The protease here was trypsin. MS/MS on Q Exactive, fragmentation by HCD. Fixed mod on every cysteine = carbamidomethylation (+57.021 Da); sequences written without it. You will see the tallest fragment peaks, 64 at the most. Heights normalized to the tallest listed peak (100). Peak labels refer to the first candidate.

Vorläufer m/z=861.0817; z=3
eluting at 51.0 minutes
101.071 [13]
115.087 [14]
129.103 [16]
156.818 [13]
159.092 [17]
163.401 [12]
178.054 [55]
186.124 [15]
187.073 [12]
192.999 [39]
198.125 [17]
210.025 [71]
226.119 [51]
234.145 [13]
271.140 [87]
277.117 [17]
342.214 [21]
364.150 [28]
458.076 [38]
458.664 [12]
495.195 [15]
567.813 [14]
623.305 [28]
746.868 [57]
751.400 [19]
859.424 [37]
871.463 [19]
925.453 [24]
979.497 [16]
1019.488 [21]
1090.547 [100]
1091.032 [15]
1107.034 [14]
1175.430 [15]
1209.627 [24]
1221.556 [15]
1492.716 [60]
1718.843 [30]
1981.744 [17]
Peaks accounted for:
  623.305 y5+
  751.400 y6+
  979.497 y8+
  1209.627 y10+
  1492.716 y13+
  746.868 y13++
  859.424 y15++
  271.140 b3+
  1019.488 b19-H2O++
  129.103 a2+
  364.150 internal-SFE
  101.071 Q immonium
Leading candidate: VGNVSFEMPQPGEMVIDKPYSEK (prob. 0.90)
Modifications: none
Theoretical neutral mass: 2580.2240 Da
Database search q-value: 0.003
Stretches of unproven order: V1-N3, V4-M8, P9-Q10, P11-E13, M14-V15, I16-D17, P19-K23